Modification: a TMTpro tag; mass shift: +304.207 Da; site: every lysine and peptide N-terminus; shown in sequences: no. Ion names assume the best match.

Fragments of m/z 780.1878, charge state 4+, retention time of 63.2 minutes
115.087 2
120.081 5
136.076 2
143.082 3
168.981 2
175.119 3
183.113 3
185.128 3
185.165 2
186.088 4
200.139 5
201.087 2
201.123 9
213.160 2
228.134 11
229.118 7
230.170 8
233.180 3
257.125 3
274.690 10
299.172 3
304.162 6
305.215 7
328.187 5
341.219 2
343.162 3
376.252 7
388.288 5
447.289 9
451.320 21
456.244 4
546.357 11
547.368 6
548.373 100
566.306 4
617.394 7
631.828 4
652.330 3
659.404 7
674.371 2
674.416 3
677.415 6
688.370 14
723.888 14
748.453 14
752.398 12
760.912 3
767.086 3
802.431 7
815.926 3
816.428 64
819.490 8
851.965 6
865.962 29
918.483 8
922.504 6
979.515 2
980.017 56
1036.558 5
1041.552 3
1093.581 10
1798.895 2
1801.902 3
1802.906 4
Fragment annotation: 451.320 [y1]; 548.373 [y2]; 274.690 [y2++]; 677.415 [y3]; 748.453 [y4]; 819.490 [y5]; 376.252 [b1]; 447.289 [b2]; 546.357 [b3]; 617.394 [b4]; 674.416 [b5]; 918.483 [b7]; 566.306 [b9++]; 631.828 [b10++]; 688.370 [b11++]; 723.888 [b12++]; 752.398 [b13++]; 816.428 [b14++]; 865.962 [b15++]; 922.504 [b16++]; 980.017 [b17++]; 1036.558 [b18++]; 1093.581 [b19++]; 659.404 [y3-H2O]; 115.087 [internal-AA-CO]; 143.082 [internal-AA]; 185.128 [internal-IA]; 185.165 [internal-VL-CO]; 186.088 [internal-GQ]; 200.139 [internal-QV-CO]; 201.087 [internal-AE]; 201.123 [internal-LD-CO]; 213.160 [internal-VL]; 228.134 [internal-QV]; 229.118 [internal-LD]; 257.125 [internal-AGQ]; 299.172 [internal-NLA]; 328.187 [internal-VLD]; 341.219 [internal-QVL]; 343.162 [internal-DIN]; 456.244 [internal-QVLD]; 305.215 [tag ion]
Peptide candidates:
1. AAVAGEDGRMIAGQVLDINLAAEPK: 0.99
Mods: only the fixed ones
Calculated mass: 3116.7149 Da
Error: +2.3 ppm
Share of listed intensity explained: 86%
Bond coverage: 22 of 24
Protein match: Heterogeneous nuclear ribonucleoproteins C1/C2 (HNRNPC, P07910)
Residues: 65-89
Measured neutral mass: 3116.722 Da

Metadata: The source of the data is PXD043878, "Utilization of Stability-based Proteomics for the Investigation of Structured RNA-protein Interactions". The sample is from Homo sapiens. Sample conditions: strain: LNCaP; material: nuclear lysate. The enzyme used for digestion was trypsin. Mass spectrometer: Orbitrap Exploris 480. Fragmentation method: HCD.